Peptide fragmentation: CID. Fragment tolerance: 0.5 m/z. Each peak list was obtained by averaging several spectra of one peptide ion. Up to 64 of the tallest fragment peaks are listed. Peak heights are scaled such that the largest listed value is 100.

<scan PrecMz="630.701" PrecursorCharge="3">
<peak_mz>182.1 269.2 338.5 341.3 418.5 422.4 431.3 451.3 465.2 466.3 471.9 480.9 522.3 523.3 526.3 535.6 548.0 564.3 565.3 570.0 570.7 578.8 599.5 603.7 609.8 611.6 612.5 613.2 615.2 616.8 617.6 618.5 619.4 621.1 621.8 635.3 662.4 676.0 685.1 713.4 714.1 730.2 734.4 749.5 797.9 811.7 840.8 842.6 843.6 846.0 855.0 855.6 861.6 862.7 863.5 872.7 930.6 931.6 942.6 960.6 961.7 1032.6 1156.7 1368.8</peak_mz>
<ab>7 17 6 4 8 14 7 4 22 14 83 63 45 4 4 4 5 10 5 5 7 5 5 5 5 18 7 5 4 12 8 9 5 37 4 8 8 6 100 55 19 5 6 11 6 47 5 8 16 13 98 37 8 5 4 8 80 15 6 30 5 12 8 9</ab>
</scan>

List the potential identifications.
* [+304.2054]-ALGVDTVPVLVGPVSY (confident, 99%)

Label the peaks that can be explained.
| m/z | ion |
|---|---|
| 182.1 | y1 |
| 269.2 | y2 |
| 465.2 | y4 |
| 480.9 | b7²⁺ |
| 522.3 | y5 |
| 523.3 | y5 iso1 |
| 570.0 | b9-H2O²⁺ |
| 635.3 | b10²⁺ |
| 676.0 | b11-H2O²⁺ |
| 685.1 | b11²⁺ |
| 713.4 | b12²⁺ |
| 734.4 | y7 |
| 811.7 | b14²⁺ |
| 843.6 | b6-H2O |
| 846.0 | b15-H2O²⁺ |
| 855.0 | b15²⁺ |
| 861.6 | b6 |
| 862.7 | b6 iso1 |
| 930.6 | y9 |
| 931.6 | y9 iso1 |
| 942.6 | b7-H2O |
| 960.6 | b7 |
| 961.7 | b7 iso1 |
| 1156.7 | b9 |
| 1368.8 | b11 |